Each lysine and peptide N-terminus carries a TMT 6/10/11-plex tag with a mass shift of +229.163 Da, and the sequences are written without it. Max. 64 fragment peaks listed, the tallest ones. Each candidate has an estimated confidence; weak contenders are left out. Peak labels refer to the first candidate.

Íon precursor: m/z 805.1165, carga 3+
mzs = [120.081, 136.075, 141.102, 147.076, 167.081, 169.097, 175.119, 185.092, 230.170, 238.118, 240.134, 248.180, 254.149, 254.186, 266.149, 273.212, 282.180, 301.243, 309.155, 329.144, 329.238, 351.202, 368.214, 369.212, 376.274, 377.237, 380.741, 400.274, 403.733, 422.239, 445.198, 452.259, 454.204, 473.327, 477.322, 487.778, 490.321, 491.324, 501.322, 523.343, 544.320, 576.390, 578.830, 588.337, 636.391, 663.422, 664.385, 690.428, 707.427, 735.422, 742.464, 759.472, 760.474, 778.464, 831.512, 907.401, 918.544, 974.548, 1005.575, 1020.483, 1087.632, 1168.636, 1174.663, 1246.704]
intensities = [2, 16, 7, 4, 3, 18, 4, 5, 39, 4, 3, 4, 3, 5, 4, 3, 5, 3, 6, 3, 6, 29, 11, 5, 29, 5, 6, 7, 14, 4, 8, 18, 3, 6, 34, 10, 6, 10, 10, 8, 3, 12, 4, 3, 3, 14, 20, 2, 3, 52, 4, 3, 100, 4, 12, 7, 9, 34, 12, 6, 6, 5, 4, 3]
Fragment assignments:
- y1, 376.274
- y3, 576.390
- b1, 329.238
- b2, 400.274
- b3, 501.322
- b4, 664.385
- b5, 735.422
- b8, 974.548
- b9, 1087.632
- b10, 1174.663
- a1, 301.243
- a3, 473.327
- a4, 636.391
- a5, 707.427
- int AAP, 240.134
- int PAI, 282.180
- int PAIS, 369.212
- imm(Y), 136.075
- whole tag, 230.170
Top hit: VATYAAPAISSYSTGPAISK, 99%
Matched intensity: 38%; Bonds covered: 10 of 19; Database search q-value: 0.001; Source protein: Cuticular protein 76Bd, isoform C (Cpr76Bd, M9PFX4); Neutral mass: 2412.328 Da; Order taken from the database: A6-A8, S11-A17, I18-S19

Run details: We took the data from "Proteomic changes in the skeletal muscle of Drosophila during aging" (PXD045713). Sampled organism(s): Drosophila melanogaster. Conditions of this sample: run type: fraction series; strain: w1118; material: thorax (skeletal muscle), male; mixed conditions: age 1 week and 8 weeks; fraction: 4. For digestion, trypsin was used. The instrument in this experiment was Orbitrap Fusion; ions were fragmented by HCD.